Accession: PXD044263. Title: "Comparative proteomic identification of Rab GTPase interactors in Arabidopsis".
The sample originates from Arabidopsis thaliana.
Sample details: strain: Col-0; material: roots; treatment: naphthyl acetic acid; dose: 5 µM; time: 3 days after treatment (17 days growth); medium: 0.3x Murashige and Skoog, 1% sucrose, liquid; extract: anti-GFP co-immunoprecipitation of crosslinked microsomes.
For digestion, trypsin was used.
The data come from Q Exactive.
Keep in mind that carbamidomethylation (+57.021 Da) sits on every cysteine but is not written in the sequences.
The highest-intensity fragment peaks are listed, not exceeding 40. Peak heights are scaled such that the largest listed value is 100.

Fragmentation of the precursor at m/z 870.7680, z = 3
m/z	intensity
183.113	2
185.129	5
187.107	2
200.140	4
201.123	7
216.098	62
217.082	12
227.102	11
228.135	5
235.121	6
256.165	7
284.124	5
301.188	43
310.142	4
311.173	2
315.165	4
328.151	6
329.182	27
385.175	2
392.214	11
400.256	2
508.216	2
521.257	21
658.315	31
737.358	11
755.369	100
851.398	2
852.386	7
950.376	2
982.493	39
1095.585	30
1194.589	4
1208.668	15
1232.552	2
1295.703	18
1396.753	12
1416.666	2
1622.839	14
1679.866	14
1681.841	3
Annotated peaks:
183.113	internal VT-H2O
200.140	internal LN-CO
201.123	internal VT
216.098	b3
217.082	internal TD
227.102	internal PE
228.135	internal LN
235.121	internal PH
284.124	internal GPE
301.188	a4
310.142	internal PET-H2O
311.173	b4-H2O
328.151	internal PET
329.182	b4
385.175	internal GPET
392.214	y4
508.216	internal PHEGS
521.257	y5
658.315	y6
737.358	y7-H2O
755.369	y7
851.398	y8-H2O
852.386	y8-NH3
982.493	y9
1095.585	y10
1208.668	y11
1295.703	y12
1396.753	y13
1622.839	y15
1679.866	y16
Likeliest peptide: SAGIVTDSEAGPETSLLLNPHEGSTK
Probability correct: 99%
Modified residues: none
Explained intensity: 94%
Cleavages seen: 13 of 25
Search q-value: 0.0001